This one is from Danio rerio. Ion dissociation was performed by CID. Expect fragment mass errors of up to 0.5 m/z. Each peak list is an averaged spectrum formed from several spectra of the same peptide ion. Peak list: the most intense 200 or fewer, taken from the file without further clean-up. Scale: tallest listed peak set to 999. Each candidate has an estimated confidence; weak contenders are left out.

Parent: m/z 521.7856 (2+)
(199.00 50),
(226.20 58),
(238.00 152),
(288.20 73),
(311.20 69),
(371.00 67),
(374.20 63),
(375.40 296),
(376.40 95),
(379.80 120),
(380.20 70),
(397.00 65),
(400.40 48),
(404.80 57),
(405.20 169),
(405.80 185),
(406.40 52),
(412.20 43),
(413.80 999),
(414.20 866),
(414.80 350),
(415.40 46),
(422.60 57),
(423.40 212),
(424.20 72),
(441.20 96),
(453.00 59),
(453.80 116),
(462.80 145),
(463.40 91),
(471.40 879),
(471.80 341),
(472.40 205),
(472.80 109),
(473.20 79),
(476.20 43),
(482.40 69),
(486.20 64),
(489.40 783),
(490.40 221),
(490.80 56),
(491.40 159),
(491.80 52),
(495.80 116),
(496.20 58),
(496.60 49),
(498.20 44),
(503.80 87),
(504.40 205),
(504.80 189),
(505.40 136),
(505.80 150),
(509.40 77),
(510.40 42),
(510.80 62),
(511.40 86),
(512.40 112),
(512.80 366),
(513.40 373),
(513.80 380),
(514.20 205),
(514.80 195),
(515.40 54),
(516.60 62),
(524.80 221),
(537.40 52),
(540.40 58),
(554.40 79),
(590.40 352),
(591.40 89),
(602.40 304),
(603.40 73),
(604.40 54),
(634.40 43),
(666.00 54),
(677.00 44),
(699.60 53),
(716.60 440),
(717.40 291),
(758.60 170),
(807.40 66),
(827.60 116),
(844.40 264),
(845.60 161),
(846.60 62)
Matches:
1) TPQNINSLR	confident
Mods: none | Molecular formula: C43H75N15O15 | Monoisotopic mass: 1041.5567 Da | Intensity explained: 31% | Order not fixed by the main ion series: L8-R9
Identified fragments:
y2	288.20
y3	375.40
y3+i	376.40
b4	441.20
y8^2	471.40
y4	489.40
y4+i	490.40
prec-18^2	512.80
b5-17	537.40
b5	554.40
y5	602.40
y5+i	603.40
y6	716.60
y7-17	827.60
y7	844.40
y7+i	845.60